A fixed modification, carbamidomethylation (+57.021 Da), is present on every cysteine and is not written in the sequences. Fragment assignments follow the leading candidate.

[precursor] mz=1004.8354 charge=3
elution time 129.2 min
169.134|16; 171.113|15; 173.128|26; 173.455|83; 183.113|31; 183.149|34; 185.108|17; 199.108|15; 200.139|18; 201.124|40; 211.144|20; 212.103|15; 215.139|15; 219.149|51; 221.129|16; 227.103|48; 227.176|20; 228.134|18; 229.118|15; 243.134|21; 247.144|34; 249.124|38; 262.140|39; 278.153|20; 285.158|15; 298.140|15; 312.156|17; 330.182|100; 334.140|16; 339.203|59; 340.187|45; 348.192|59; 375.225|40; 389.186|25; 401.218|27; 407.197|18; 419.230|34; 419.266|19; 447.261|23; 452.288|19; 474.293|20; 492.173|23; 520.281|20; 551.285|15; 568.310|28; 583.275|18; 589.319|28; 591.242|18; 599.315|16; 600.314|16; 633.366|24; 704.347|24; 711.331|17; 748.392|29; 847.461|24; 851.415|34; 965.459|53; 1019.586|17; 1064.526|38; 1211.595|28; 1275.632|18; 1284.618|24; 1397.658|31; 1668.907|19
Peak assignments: 262.14: y2 +DK; 375.23: y3 +I; 474.29: y4 +V; 589.32: y5 +D; 704.35: y6 +D; 851.42: y7 +F; 965.46: y8 +N; 1064.53: y9 +V; 1211.60: y10 +F; 1397.66: y12 +GE; 201.12: b2 +VT; 348.19: b3 +F; 447.26: b4 +V; 183.11: b2-H2O; 330.18: b3-H2O; 173.13: a2; 419.27: a4; 298.14: internal APE; 334.14: internal GEF; 340.19: internal PEI; 419.23: internal TFVA; 492.17: internal NFDD
Best match: VTFVAPEIWKDESLGEFVNFDDVIDK
Estimated confidence: 99%
Chemical formula: C140H206N30O44 | Precursor error: +1.3 ppm | Intensity explained: 43% | Backbone bonds with an ion: 13 of 25 | Protein: Aspartate carbamoyltransferase catalytic subunit (pyrB, Q8RG89) | Organism: Fusobacterium nucleatum | Stretches of unproven order: V1-T2, A5-L14, G15-E16, D25-K26

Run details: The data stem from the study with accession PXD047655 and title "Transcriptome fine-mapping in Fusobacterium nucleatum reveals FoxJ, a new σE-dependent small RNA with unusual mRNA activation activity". Source organism: Fusobacterium nucleatum subsp. nucleatum ATCC 23726. Recorded for this sample: strain: ATCC 23726; material: cells; genome: NZ_CP028109.1. The sample was digested using trypsin. These are HCD spectra acquired on Orbitrap Fusion.